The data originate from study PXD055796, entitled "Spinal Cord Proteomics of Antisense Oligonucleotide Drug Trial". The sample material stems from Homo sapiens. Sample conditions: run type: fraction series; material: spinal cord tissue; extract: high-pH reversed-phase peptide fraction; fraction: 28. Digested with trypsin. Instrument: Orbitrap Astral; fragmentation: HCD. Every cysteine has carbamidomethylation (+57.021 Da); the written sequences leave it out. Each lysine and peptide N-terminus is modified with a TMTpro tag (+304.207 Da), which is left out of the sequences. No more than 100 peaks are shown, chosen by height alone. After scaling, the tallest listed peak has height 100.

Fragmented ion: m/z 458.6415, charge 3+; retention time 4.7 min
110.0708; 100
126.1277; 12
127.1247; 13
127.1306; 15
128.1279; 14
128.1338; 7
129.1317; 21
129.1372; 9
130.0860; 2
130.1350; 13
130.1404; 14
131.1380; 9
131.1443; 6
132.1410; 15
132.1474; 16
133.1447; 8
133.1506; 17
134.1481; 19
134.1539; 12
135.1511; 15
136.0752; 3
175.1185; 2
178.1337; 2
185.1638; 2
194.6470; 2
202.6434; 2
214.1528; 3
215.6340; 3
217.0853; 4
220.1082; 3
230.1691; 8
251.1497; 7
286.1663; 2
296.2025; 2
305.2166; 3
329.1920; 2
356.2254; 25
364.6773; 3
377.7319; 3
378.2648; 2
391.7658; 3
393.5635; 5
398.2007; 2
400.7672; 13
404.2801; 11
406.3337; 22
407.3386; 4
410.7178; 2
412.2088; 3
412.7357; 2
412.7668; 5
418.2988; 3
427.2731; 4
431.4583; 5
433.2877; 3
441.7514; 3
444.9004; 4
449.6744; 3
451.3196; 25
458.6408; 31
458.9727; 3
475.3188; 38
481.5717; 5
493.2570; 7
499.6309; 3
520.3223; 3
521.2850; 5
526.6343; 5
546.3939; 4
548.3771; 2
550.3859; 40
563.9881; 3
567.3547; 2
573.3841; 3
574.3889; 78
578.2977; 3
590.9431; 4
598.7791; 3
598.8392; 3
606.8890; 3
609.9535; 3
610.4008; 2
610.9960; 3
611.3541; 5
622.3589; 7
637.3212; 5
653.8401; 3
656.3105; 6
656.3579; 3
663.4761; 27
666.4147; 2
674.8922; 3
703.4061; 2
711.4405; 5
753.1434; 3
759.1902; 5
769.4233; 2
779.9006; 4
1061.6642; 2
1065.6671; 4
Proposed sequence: VAVHLVK, secure
Modifications: only the fixed ones; Calculated monoisotopic mass: 1372.9052 Da; Intensity explained: 73%; Cleavages seen: 6 of 6; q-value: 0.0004; From protein: C-C chemokine receptor type 1 (CCR1, P32246); Protein positions: 320-326; Precursor neutral mass: 1372.903 Da; Stretches of unproven order: none
Fragment matches: y1 +K (451.3196) | y2 +V (550.3859) | y3 +L (663.4761) | y4 2+ +H (400.7672) | b1 +V (404.2801) | b2 +A (475.3188) | b3 +V (574.3889) | b4 +H (711.4405) | b4 2+ (356.2254) | b5 2+ +L (412.7668) | a3 (546.3939) | prec 3+ (458.6408) | internal HL (251.1497) | H immonium (110.0708) | reporter ion (126.1277) | reporter ion (127.1247) | reporter ion (127.1306) | reporter ion (128.1279) | reporter ion (128.1338) | reporter ion (129.1317) | reporter ion (129.1372) | reporter ion (130.1350) | reporter ion (130.1404) | reporter ion (131.1380) | reporter ion (131.1443) | reporter ion (132.1410) | reporter ion (132.1474) | reporter ion (133.1447) | reporter ion (133.1506) | reporter ion (134.1481) | reporter ion (134.1539) | reporter ion (135.1511) | prec 3+ isotope (458.9727)